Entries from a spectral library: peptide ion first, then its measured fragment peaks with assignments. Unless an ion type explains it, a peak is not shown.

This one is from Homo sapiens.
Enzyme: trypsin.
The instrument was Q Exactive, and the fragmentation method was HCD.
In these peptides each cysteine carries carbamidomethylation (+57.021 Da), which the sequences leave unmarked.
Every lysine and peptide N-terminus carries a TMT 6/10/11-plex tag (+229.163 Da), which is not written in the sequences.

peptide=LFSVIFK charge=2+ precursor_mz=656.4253
```
m/z 969.596 I 14 y6
m/z 936.573 I 4 b6
m/z 822.529 I 14 y5
m/z 789.507 I 19 b5
m/z 761.513 I 2 a5
m/z 735.497 I 7 y4
m/z 676.427 I 22 b4
m/z 658.413 I 8 b4-H2O
m/z 648.428 I 10 a4
m/z 636.428 I 23 y3
m/z 577.355 I 32 b3
m/z 559.345 I 7 b3-H2O
m/z 549.359 I 6 a3
m/z 523.344 I 36 y2
m/z 490.323 I 21 b2
m/z 462.328 I 5 a2
m/z 376.276 I 32 y1
m/z 343.254 I 40 b1
m/z 334.176 I 2 int(FSV)
m/z 316.165 I 3 int(FSV-H2O)
m/z 315.259 I 28 a1
m/z 235.107 I 2 int(FS)
m/z 230.170 I 100 tag ion
m/z 120.081 I 6 F immonium
```
Certainty: 0.99

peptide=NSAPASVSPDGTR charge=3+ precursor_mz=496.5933
```
m/z 889.440 I 5 y9
m/z 818.399 I 17 y8
m/z 757.406 I 23 b6
m/z 739.393 I 41 b6-H2O
m/z 731.365 I 5 y7
m/z 729.411 I 4 a6
m/z 670.372 I 25 b5
m/z 642.376 I 3 a5
m/z 632.299 I 37 y6
m/z 599.335 I 4 b4
m/z 545.267 I 42 y5
m/z 502.282 I 100 b3
m/z 484.273 I 4 b3-H2O
m/z 474.287 I 22 a3
m/z 448.214 I 16 y4
m/z 431.245 I 56 b2
m/z 413.235 I 4 b2-H2O
m/z 403.250 I 5 a2
m/z 344.213 I 16 b1
m/z 333.188 I 63 y3
m/z 316.161 I 4 y3-NH3
m/z 273.137 I 16 y5++
m/z 230.170 I 70 tag ion
m/z 213.087 I 6 int(PD)
m/z 187.108 I 4 int(SV)
m/z 185.092 I 6 int(SP)
m/z 175.119 I 36 y1
m/z 167.082 I 3 int(SP-H2O)
m/z 159.113 I 6 int(SV-CO)
m/z 159.076 I 3 int(SA)
m/z 158.092 I 12 y1-NH3
m/z 157.097 I 3 int(SP-CO)
```
Certainty: 0.99

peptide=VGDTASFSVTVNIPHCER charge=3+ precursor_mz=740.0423
```
m/z 1407.723 I 4 b12
m/z 1311.646 I 3 y11
m/z 1224.611 I 3 y10
m/z 1194.615 I 7 b10
m/z 1176.606 I 10 b10-H2O
m/z 1125.545 I 33 y9
m/z 1093.568 I 8 b9
m/z 1075.563 I 6 b9-H2O
m/z 1024.498 I 18 y8
m/z 1007.468 I 3 y8-NH3
m/z 994.502 I 28 b8
m/z 976.491 I 32 b8-H2O
m/z 966.509 I 5 a8
m/z 925.431 I 40 y7
m/z 908.400 I 5 y7-NH3
m/z 907.474 I 24 b7
m/z 889.465 I 11 b7-H2O
m/z 879.477 I 8 a7
m/z 811.386 I 11 y6
m/z 760.403 I 57 b6
m/z 742.392 I 37 b6-H2O
m/z 732.412 I 7 a6
m/z 698.303 I 100 y5
m/z 681.276 I 18 y5-NH3
m/z 673.371 I 46 b5
m/z 645.377 I 8 a5
m/z 602.333 I 22 b4
m/z 601.251 I 9 y4
m/z 584.327 I 3 b4-H2O
m/z 584.224 I 7 y4-NH3
m/z 574.340 I 3 a4
m/z 524.192 I 3 int(PHCE)
m/z 501.287 I 27 b3
m/z 464.191 I 13 y3
m/z 447.165 I 8 y3-NH3
m/z 427.140 I 3 int(HCE)
m/z 395.150 I 4 int(PHC)
m/z 349.655 I 10 y5++
m/z 329.238 I 6 b1
m/z 315.166 I 6 int(TVN)
m/z 304.162 I 3 y2
m/z 301.244 I 3 a1
m/z 301.129 I 10 y4++
m/z 298.097 I 3 int(HC)
m/z 288.155 I 3 int(SVT)
m/z 270.144 I 11 int(SVT-H2O)
m/z 235.119 I 25 int(PH)
m/z 235.107 I 6 int(SF)
m/z 230.170 I 50 tag ion
m/z 217.097 I 7 int(SF-H2O)
m/z 214.119 I 6 int(VN)
m/z 207.113 I 8 int(SF-CO)
m/z 201.123 I 13 int(VT)
m/z 183.112 I 3 int(VT-H2O)
m/z 175.119 I 23 y1
m/z 173.129 I 12 int(VT-CO)
m/z 120.081 I 48 F immonium
```
Certainty: 0.99